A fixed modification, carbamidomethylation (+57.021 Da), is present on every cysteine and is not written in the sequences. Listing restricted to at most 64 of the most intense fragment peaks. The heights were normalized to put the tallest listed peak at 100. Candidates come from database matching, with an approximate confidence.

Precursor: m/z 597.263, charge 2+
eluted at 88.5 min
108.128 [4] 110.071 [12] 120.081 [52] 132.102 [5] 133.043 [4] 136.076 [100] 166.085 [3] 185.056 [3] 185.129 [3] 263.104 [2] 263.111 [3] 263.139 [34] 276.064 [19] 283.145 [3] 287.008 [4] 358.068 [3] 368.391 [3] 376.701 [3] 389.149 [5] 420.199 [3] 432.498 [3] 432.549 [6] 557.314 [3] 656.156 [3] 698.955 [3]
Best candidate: CDLTFDFYL, probable, 90%
Mods: only the fixed ones
Elemental formula: C56H76N10O17S
Calculated mass: 1192.5111 Da
Intensity explained: 66%
Backbone bonds with an ion: 3 of 8
From protein: Sulfotransferase 4A1 (Sult4a1, P63046)
Protein positions: 276-284
Organism: Mus musculus
Precursor neutral mass: 1192.511 Da
Interpreted peaks:
imm. Y	136.076
imm. F	120.081
b_2	276.064
y_1	132.102
b_3	389.149
a_1	133.043
int(FD)	263.104

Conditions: The sample derives from Mus musculus. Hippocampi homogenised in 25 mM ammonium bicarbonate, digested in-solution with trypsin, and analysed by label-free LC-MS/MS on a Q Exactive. Recorded for this sample: strain: C57BL/6J; material: hippocampus; time: 7 days after status epilepticus induction. The peptides result from digestion with trypsin. Mass spectrometer: Q Exactive.